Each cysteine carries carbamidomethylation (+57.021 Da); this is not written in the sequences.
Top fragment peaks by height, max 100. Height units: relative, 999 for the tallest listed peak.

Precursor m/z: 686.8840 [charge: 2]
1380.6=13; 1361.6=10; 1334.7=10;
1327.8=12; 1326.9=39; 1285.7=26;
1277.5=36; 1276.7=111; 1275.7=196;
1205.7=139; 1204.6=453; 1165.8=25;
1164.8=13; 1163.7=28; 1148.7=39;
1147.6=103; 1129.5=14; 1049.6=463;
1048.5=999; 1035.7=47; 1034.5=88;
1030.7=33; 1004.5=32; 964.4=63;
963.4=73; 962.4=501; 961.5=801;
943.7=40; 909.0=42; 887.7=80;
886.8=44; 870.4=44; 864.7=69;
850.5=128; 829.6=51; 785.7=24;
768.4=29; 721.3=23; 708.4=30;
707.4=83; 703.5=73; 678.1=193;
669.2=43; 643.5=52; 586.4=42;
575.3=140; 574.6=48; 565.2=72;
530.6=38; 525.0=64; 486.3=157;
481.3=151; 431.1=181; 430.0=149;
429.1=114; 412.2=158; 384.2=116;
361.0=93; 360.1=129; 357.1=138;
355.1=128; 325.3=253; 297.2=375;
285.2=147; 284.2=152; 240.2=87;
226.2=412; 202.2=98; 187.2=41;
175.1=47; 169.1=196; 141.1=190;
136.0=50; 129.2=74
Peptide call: PAGVSPSVLNLYR, secure, 99%
Modifications: none
Elemental formula: C62H101N17O18
Monoisotopic mass: 1371.7510 Da
Error: +1.7 ppm
Explained intensity: 65%
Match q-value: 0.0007
From protein: Vitellogenin 2 (vtg2, Q1MTC4)
Measured neutral mass: 1371.753 Da
Cleavage: one end was not made by the enzyme
Residues whose order the peaks leave open: P6-L9, N10-Y12
Ion assignments: [(136.0, "imm. Y"), (141.1, "a2"), (169.1, "b2"), (175.1, "y1"), (226.2, "b3"), (297.2, "a4"), (325.3, "b4"), (384.2, "a5"), (412.2, "b5"), (481.3, "y8++ or a6"), (525.0, "y9++"), (565.2, "y4"), (678.1, "precursor-H2O++"), (961.5, "y8"), (962.4, "y8 iso1"), (1030.7, "y9-H2O"), (1048.5, "y9"), (1049.6, "y9 iso1"), (1129.5, "y10-H2O"), (1147.6, "y10"), (1148.7, "y10 iso1"), (1204.6, "y11"), (1205.7, "y11 iso1"), (1275.7, "y12"), (1276.7, "y12 iso1")]

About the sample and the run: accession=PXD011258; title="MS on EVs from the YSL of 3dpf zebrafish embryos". Organism of origin: Danio rerio. Sample details: material: extracellular vesicles. Digestion: trypsin. Measured on LTQ Orbitrap (HCD). Fragment m/z values are accurate only to about 0.5.